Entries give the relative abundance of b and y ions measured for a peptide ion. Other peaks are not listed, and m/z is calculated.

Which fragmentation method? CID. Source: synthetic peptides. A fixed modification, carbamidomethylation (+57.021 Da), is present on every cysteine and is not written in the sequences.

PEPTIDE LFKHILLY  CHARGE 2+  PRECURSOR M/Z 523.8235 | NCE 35
182.081 41 y1
261.160 6 b2
263.660 2 b4(2+)
295.165 30 y2
376.745 12 b6(2+)
389.255 3 b3
393.747 4 y6(2+)
408.249 6 y3
433.287 100 b7(2+)
467.281 12 y7(2+)
639.398 13 b5
658.392 5 y5
752.482 32 b6
786.487 17 y6
865.566 38 b7
933.556 3 y7

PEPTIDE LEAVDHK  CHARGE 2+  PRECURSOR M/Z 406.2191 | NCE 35
147.113 2 y1
243.134 46 b2
284.172 16 y2
285.156 4 y5(2+)
314.171 26 b3
349.677 8 y6(2+)
399.199 15 y3
413.239 1 b4
498.267 12 y4
528.266 9 b5
569.304 100 y5
665.325 4 b6
698.347 10 y6

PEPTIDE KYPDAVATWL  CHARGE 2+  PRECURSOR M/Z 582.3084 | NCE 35
288.145 15 b5(2+)
292.166 11 b2
318.181 46 y2
337.679 3 b6(2+)
373.198 6 b7(2+)
389.218 3 b3
419.229 20 y3
423.721 6 b8(2+)
490.266 48 y4
504.245 10 b4
516.761 100 b9(2+)
575.282 6 b5
589.334 5 y5
660.372 5 y6
674.351 87 b6
745.388 49 b7
775.398 4 y7
846.436 90 b8
872.451 24 y8
1032.515 33 b9
1035.515 3 y9

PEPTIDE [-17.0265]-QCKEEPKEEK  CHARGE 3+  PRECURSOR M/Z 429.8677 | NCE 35
147.113 13 y1
272.070 11 b2
276.155 40 y2
315.676 97 y5(2+)
378.155 2 b6(2+)
380.198 4 y6(2+)
400.165 18 b3
405.198 14 y3
442.203 5 b7(2+)
444.719 8 y7(2+)
506.724 100 b8(2+)
508.767 6 y8(2+)
529.208 21 b4
533.293 8 y4
571.245 36 b9(2+)
630.346 15 y5
658.250 58 b5
755.303 4 b6
883.398 5 b7

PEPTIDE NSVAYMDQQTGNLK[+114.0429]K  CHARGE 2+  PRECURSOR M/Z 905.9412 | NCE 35
301.151 11 b3
372.188 13 b4
389.251 16 y2
451.756 6 y7(2+)
502.335 13 y3
515.786 2 y8(2+)
535.251 11 b5
573.299 5 y9(2+)
616.378 15 y4
638.819 5 y10(2+)
666.292 7 b6
673.399 36 y5
720.351 28 y11(2+)
755.870 35 y12(2+)
774.447 43 y6
781.319 16 b7
805.404 24 y13(2+)
832.888 23 b14(2+)
848.920 100 y14(2+)
909.377 3 b8
1030.564 27 y8
1037.436 10 b9
1138.483 9 b10
1145.591 48 y9
1195.505 33 b11
1276.631 50 y10
1309.548 3 b12
1422.632 15 b13
1439.695 45 y11
1510.732 19 y12
1609.800 1 y13
1664.770 12 b14

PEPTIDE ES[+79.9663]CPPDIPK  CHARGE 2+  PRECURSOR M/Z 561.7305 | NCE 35
244.166 100 y2
285.168 5 y5(2+)
297.048 5 b2
333.695 6 y6(2+)
357.250 16 y3
413.710 17 y7(2+)
457.079 15 b3
472.277 7 y4
497.209 28 y8(2+)
554.132 3 b4
569.329 15 y5
651.184 3 b5
666.382 73 y6
766.211 8 b6
826.413 8 y7
879.295 8 b7
976.348 6 b8
993.411 2 y8

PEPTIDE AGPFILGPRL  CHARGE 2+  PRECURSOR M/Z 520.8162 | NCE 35
226.119 2 b3
373.187 7 b4
385.256 18 y3
442.277 100 y4
455.269 22 b9(2+)
456.787 69 y8(2+)
485.298 4 y9(2+)
486.271 46 b5
555.361 61 y5
599.355 68 b6
656.377 11 b7
668.445 11 y6
815.514 3 y7
909.531 1 b9

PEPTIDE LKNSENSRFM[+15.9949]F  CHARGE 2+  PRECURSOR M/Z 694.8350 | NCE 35
242.186 14 b2
313.122 5 y2
356.229 11 b3
443.261 5 b4
460.190 5 y3
538.778 8 b9(2+)
572.304 19 b5
574.245 5 y9(2+)
612.296 43 b10(2+)
616.291 11 y4
638.293 51 y10(2+)
686.347 46 b6
703.323 11 y5
817.366 38 y6
929.480 19 b8
946.409 19 y7
1033.441 49 y8
1076.548 14 b9
1147.484 100 y9

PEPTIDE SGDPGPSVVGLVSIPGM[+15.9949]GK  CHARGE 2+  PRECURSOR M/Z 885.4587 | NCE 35
408.191 1 y4
414.162 2 b5
487.771 1 y10(2+)
505.244 59 y5
537.305 3 y11(2+)
598.247 1 b7
618.328 6 y6
678.881 5 y14(2+)
697.315 12 b8
705.360 21 y7
707.392 3 y15(2+)
755.919 100 y16(2+)
796.384 19 b9
804.428 12 y8
813.432 7 y17(2+)
853.405 11 b10
917.512 2 y9
966.489 10 b11
974.534 23 y10
1065.557 22 b12
1073.602 17 y11
1152.589 5 b13
1172.671 3 y12
1265.674 38 b14
1356.755 3 y14
1413.777 1 y15
1566.783 1 b17

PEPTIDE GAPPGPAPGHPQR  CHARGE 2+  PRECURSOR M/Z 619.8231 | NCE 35
400.230 2 y3
548.283 2 b7
555.794 100 y11(2+)
691.363 2 y6
839.416 2 b10
859.453 1 y8
1013.528 3 y10